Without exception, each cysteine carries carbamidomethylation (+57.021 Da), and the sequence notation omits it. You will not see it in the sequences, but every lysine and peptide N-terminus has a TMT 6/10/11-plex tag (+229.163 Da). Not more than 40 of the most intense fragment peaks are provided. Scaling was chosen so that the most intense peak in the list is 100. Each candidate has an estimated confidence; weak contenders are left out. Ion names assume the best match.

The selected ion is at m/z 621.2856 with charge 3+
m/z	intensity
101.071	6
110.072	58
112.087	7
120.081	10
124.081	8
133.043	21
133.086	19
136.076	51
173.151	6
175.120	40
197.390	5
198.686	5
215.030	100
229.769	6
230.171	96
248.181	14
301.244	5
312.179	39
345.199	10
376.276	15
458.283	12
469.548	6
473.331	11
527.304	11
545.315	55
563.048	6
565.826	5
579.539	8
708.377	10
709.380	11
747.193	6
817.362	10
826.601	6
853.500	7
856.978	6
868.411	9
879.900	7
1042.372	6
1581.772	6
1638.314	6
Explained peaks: 110.072 imm. H, 112.087 imm. R-NH3, 133.043 imm. C(cam), 136.076 imm. Y, 175.120 y1, 230.171 whole tag, 312.179 y2, 345.199 b1, 458.283 b2, 527.304 b3-H2O, 545.315 b3, 708.377 b4, 817.362 y7-CH4SO, 868.411 b5
Candidate peptides:
- DLSYCLSGM[Oxidation]YDHR | very strong, 99%
Mods: oxidation on M9 | Monoisotopic mass: 1860.8338 Da | Precursor mass error: +0.6 ppm | Cleavages seen: 7 of 12 | Protein's organism: Homo sapiens | Measured neutral mass: 1860.835 Da

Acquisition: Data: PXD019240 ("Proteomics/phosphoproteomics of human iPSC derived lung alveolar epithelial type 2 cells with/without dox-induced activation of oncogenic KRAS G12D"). The sample was taken from Homo sapiens. Recorded for this sample: strain: iPSC line with NKX2-1 GFP and SFTPC tdTomato reporters; material: iPSC-derived alveolar epithelial type 2 cells; genotype: doxycycline-inducible KRAS G12D in AAVS1; extract: whole proteome; tmt mix: doxycycline vs vehicle. Protease used: trypsin. Measured on Q Exactive HF-X. Multiply charged fragments may be listed at their singly charged m/z, since the data were charge-deconvoluted.